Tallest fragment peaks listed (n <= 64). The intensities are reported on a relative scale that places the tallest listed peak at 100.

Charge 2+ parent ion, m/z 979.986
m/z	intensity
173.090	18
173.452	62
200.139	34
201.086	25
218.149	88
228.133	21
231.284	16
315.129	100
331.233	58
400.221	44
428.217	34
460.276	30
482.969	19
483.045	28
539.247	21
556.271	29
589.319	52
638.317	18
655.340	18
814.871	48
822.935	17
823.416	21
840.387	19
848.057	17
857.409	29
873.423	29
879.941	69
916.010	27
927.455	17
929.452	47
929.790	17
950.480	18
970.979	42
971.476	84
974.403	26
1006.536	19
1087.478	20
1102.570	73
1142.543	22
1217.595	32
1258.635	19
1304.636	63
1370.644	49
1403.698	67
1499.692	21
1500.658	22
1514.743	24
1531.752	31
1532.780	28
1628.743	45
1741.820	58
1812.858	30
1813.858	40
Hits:
- AENIQVSDERLDEEIAK: confident
Elemental formula: C81H135N23O33 | Backbone bonds with an ion: 13 of 16 | Source protein: Trigger factor (tig, A0A3E2VFI7) | Residues: 368-384 | Order not fixed by the main ion series: A1-E2, E9-R10, L11-D12
Fragment ions: {"173.090": "a(2)", "200.139": "y(2)-H2O", "201.086": "b(2)", "218.149": "y(2)", "228.133": "internal NI", "315.129": "b(3)", "331.233": "y(3)", "400.221": "a(4)", "428.217": "b(4)", "460.276": "y(4)", "539.247": "b(5)-NH3", "556.271": "b(5)", "589.319": "y(5)", "638.317": "b(6)-NH3", "655.340": "b(6)", "814.871": "b(14)^2+", "879.941": "y(15)^2+", "970.979": "precursor-H2O^2+", "971.476": "precursor-NH3^2+", "1102.570": "y(9)", "1142.543": "b(10)", "1217.595": "y(10)", "1304.636": "y(11)", "1370.644": "b(12)", "1403.698": "y(12)", "1499.692": "b(13)", "1514.743": "y(13)-NH3", "1531.752": "y(13)", "1628.743": "b(14)", "1741.820": "b(15)", "1812.858": "b(16)", "1813.858": "b(16) M+1"}

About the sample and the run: Experimental condition: material: cell lysate; treatment: vehicle (DMSO); time: 4 h. Digested with trypsin. Instrument | Orbitrap Fusion.